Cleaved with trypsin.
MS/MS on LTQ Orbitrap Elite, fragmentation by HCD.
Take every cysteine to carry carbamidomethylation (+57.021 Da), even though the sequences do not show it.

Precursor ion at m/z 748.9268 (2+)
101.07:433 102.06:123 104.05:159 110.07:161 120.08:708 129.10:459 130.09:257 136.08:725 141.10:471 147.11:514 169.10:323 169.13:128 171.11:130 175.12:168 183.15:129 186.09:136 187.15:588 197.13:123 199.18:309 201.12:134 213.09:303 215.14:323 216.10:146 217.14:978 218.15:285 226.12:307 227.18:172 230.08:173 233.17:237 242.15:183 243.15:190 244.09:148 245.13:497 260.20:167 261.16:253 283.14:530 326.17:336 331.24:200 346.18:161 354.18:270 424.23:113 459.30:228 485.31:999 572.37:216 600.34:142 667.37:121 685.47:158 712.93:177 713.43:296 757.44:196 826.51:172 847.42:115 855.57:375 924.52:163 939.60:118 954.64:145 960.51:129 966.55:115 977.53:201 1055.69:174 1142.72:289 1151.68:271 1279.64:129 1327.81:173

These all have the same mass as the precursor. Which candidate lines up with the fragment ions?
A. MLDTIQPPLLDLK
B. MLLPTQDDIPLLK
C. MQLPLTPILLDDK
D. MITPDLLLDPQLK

Choice D (MITPDLLLDPQLK). Tally of matched b and y ions: 3 for A, 3 for B, 1 for C and 10 for D.

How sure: high
Fragment ions: 485.31 (y4); 217.14 (a2); 147.11 (y1); 245.13 (b2); 129.10 (y1-H2O); 101.07 (immonium Q); 326.17 (internal PDL); 713.43 (y6); 1151.68 (y10); 130.09 (y1-NH3); 826.51 (y7); 260.20 (y2); 346.18 (b3); 104.05 (immonium M); 600.34 (y5); 667.37 (internal PDLLLD); 939.60 (y8)
Likely co-fragmented peptide: APGQSTVGLLIQLAK, 2+, precursor 748.45. Ions: 169.10 (b2); 218.15 (y2); 226.12 (b3); 331.24 (y3); 354.18 (b4); 459.30 (y4); 685.47 (y6); 855.57 (y8); 924.52 (b10); 954.64 (y9); 1055.69 (y10); 1142.72 (y11); 1327.81 (y13)